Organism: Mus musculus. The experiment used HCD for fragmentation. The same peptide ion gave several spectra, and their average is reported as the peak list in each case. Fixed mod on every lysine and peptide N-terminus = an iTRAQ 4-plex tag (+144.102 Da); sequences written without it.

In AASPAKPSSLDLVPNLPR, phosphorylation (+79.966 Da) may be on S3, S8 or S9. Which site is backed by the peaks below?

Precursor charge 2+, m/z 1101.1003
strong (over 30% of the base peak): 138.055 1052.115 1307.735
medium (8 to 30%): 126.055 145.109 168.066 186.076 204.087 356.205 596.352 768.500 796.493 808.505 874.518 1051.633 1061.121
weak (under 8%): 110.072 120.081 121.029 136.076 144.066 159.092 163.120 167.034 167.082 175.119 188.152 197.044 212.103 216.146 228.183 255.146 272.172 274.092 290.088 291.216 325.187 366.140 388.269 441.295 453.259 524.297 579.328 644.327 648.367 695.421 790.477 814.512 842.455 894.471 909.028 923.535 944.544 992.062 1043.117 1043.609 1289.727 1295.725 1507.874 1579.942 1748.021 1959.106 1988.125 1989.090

With the modification at S3, the peptide reads AAS[Phospho]PAKPSSLDLVPNLPR. The modification must be on S3, not on S8, to fit y15++ at 874.518, b6 at 894.471 and y12 at 1307.735. On the basis of y15++ at 874.518, b6 at 894.471 and y12 at 1307.735, the site that fits is S3, not S9.

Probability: 99%
Ion assignments:
- 145.109: whole tag
- 175.119: y1
- 188.152: a1
- 212.103: internal PN
- 216.146: b1
- 255.146: y2-NH3
- 272.172: y2
- 325.187: internal PNL
- 356.205: b3-H3PO4
- 441.295: internal PAK
- 453.259: b4-H3PO4
- 524.297: b5-H3PO4
- 579.328: y5-NH3
- 596.352: y5
- 648.367: b11-H3PO4++
- 695.421: y6
- 790.477: y13++
- 796.493: b6-H3PO4
- 808.505: y7
- 874.518: y15++
- 894.471: b6
- 909.028: y16-H3PO4++
- 923.535: y8
- 944.544: y17-H3PO4++
- 1052.115: parent-H3PO4++
- 1289.727: y12-H2O
- 1295.725: b11-H3PO4
- 1307.735: y12
- 1507.874: b13-H3PO4
- 1579.942: y13
- 1748.021: y15